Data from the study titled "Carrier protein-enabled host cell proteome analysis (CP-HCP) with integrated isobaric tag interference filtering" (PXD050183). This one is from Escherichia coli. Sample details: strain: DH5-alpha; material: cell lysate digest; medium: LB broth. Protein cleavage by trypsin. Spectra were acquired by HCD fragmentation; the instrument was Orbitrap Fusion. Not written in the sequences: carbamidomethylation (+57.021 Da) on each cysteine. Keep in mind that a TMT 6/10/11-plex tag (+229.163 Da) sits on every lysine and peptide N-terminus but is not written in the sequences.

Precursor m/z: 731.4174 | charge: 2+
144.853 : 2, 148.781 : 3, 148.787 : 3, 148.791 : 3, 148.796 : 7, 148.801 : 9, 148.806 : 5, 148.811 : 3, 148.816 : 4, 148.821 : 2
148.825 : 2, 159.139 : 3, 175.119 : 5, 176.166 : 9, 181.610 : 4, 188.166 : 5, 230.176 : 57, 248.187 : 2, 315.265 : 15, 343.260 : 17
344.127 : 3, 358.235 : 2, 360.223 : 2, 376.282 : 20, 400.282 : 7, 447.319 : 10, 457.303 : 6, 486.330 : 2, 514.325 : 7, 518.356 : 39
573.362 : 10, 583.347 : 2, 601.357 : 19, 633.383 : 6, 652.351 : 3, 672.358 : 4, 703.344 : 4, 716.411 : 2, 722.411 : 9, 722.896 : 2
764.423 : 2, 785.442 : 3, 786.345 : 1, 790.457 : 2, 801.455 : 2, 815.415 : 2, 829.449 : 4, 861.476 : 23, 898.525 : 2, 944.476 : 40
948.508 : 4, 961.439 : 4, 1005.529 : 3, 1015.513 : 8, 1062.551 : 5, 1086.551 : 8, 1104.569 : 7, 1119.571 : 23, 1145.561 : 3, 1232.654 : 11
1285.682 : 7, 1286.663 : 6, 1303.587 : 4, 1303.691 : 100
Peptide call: QGQEIIAGNFR
Confidence: probable, 90%
Alternatives: none
Formula: C61[13C]4H105N18[15N]O19
Theoretical neutral mass: 1460.7939 Da
Mass error: +18.0 ppm
Intensity explained: 7%
Bonds covered: 5 of 10
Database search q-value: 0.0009
Source protein: Glutamine transport system permease protein GlnP (glnP, P0AEQ8)
Stretches of unproven order: G2-E4, A7-F10
What each peak is: y1 +R (175.119) | y7 (790.457) | y10 +GQE (1104.569) | b1 +Q (358.235) | b4 +GQE (672.358) | b5 +I (785.442) | b6 +I (898.525) | y10-H2O (1086.551) | precursor-H2O++ (722.411) | precursor-NH3++ (722.896)